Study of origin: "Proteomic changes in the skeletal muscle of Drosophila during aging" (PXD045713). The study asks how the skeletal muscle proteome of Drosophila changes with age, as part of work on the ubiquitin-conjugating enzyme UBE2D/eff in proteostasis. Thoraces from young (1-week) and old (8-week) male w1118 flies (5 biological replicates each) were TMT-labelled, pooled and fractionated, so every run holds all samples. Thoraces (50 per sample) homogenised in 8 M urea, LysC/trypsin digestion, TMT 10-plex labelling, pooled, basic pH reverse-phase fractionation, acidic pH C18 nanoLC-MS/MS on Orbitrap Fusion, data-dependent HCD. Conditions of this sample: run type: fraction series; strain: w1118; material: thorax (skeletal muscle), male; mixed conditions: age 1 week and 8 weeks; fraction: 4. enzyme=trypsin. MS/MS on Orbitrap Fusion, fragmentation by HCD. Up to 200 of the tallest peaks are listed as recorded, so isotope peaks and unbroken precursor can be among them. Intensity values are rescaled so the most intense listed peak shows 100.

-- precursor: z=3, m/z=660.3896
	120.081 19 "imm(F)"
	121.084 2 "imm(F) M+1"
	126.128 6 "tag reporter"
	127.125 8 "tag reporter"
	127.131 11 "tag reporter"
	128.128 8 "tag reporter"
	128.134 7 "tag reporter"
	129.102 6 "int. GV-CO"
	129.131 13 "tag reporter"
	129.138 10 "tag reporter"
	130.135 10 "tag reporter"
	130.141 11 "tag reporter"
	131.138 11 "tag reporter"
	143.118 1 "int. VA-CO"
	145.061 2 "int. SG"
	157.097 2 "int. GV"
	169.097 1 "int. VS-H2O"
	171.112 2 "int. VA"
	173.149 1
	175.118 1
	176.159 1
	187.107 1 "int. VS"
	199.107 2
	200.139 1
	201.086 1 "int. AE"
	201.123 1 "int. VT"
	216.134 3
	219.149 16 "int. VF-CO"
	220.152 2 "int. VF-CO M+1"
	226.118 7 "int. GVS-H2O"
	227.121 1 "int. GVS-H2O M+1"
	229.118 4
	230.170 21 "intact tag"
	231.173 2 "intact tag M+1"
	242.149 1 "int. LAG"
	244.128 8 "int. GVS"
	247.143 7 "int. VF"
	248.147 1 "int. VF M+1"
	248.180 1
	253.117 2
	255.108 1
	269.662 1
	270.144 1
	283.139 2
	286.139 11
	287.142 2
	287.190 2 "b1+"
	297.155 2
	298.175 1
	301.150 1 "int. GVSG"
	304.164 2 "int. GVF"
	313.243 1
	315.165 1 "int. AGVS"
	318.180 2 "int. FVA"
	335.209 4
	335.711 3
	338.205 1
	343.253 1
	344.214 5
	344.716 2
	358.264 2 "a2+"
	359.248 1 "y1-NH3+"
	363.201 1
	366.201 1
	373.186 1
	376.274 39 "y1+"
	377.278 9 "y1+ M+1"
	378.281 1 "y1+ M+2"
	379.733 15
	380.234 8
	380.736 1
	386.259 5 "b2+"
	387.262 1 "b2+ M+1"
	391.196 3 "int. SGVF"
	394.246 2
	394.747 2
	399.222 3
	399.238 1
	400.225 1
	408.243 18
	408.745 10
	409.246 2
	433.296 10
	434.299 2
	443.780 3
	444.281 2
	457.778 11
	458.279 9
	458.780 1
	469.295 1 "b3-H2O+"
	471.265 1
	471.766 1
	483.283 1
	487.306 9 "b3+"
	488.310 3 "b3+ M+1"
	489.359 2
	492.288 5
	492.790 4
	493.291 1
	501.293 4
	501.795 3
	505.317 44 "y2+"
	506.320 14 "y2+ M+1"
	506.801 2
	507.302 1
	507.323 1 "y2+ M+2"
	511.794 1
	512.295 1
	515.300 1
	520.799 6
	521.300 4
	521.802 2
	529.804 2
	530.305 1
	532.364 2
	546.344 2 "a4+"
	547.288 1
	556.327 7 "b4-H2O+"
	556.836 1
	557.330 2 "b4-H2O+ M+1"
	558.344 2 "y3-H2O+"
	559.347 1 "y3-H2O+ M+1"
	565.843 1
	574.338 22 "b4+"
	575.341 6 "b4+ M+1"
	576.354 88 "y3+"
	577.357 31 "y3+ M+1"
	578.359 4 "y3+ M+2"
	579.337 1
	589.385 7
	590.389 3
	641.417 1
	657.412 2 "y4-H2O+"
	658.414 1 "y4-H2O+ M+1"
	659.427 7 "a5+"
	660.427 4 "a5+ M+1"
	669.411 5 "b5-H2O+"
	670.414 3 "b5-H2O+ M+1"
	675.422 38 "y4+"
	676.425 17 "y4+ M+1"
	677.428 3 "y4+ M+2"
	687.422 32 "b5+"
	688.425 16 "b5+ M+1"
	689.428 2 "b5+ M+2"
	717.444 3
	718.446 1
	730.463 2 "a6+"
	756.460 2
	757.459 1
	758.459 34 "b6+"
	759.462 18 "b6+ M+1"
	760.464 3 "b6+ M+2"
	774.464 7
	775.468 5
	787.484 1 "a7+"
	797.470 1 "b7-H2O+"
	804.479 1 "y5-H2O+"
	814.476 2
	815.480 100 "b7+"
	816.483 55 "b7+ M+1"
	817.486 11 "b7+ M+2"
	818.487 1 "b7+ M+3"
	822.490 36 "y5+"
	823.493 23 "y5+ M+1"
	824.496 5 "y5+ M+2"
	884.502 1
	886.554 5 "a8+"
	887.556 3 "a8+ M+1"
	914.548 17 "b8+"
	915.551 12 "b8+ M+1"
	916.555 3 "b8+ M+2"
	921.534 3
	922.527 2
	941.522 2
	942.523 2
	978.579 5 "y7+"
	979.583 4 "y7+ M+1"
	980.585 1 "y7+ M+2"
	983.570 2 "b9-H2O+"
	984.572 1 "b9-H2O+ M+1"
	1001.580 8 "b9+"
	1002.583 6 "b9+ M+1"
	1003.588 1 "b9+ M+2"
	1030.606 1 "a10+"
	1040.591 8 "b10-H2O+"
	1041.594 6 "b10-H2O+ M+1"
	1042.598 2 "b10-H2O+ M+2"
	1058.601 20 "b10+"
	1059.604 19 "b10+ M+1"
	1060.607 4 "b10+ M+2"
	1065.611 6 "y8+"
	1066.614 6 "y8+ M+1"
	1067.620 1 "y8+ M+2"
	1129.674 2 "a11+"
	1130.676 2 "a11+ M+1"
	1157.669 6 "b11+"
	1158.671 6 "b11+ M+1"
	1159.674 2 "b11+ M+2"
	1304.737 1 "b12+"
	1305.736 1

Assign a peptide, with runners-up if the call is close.
  (+229.16)-GVTSLAGVSGVFVAEK(+229.16) (prob. 99%)